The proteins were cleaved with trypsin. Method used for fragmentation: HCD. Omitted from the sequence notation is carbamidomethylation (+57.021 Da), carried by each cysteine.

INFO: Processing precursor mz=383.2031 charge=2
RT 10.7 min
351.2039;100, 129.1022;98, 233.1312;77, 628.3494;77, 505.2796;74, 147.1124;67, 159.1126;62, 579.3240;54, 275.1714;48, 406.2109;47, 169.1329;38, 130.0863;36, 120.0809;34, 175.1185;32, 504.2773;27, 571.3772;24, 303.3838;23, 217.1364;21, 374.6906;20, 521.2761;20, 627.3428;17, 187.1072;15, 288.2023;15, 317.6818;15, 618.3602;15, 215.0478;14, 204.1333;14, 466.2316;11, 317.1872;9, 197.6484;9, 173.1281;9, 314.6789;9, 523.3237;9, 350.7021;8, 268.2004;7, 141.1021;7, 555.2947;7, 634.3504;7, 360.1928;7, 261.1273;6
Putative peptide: M[+15.9949]IVMGAK
Estimated probability: 0.99
Formula: C32H60N8O9S2; Cleavages seen: 5 of 6; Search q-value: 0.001
Assignments: prec-CH4SO++ at 351.2039, y1-H2O at 129.1022, a2 at 233.1312, y5 at 505.2796, y1 at 147.1124, y3 at 275.1714, y4 at 406.2109, y1-NH3 at 130.0863, prec-NH3++ at 374.6906, y6 at 618.3602, b6-CH4SO at 555.2947, b3 at 360.1928, b2 at 261.1273